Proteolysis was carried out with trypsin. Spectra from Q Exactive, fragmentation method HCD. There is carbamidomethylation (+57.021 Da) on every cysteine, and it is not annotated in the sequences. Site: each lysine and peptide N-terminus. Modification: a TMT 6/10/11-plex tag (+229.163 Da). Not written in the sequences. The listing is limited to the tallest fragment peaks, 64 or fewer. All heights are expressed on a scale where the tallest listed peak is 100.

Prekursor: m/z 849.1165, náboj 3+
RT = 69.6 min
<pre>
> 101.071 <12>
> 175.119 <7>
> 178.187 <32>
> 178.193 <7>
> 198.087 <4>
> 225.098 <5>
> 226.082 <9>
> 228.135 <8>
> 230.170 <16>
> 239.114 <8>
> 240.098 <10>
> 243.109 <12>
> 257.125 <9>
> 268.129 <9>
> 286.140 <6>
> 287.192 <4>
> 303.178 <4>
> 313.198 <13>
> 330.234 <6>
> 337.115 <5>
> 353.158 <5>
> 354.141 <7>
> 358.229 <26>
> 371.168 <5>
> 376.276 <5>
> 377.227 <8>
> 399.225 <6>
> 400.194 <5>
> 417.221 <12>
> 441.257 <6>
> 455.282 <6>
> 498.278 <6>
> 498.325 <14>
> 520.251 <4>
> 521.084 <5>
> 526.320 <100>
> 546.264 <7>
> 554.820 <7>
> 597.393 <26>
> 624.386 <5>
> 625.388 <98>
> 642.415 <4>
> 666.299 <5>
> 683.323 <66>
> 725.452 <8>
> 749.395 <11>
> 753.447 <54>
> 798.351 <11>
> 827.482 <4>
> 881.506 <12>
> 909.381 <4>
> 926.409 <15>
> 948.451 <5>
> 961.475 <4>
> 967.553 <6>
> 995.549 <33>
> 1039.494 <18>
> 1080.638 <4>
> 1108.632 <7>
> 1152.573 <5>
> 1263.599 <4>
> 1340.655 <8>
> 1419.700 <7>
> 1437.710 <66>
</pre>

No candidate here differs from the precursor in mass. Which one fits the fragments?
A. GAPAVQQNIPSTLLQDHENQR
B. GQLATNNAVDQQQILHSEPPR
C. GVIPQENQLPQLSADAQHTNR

(A)
Totals of matched b and y ions: 21 for A, 2 for B and 3 for C.

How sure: secure
Ion assignments: 101.071: immonium Q, 175.119: y1+, 228.135: int VQ, 230.170: cleaved tag, 243.109: int QN, 257.125: int QQ, 268.129: int PST-H2O, 286.140: int PST, 287.192: b1+, 303.178: y2+, 330.234: a2+, 358.229: b2+, 371.168: int QQN, 399.225: int IPST, 400.194: y3-NH3+, 417.221: y3+, 455.282: b3+, 498.325: a4+, 520.251: y8++, 526.320: b4+, 546.264: y4+, 597.393: a5+, 625.388: b5+, 666.299: y5-NH3+, 683.323: y5+, 725.452: a6+, 753.447: b6+, 798.351: y6+, 881.506: b7+, 909.381: y7-NH3+, 926.409: y7+, 967.553: a8+, 995.549: b8+, 1039.494: y8+, 1080.638: a9+, 1108.632: b9+, 1152.573: y9+, 1340.655: y11+, 1419.700: y12-H2O+, 1437.710: y12+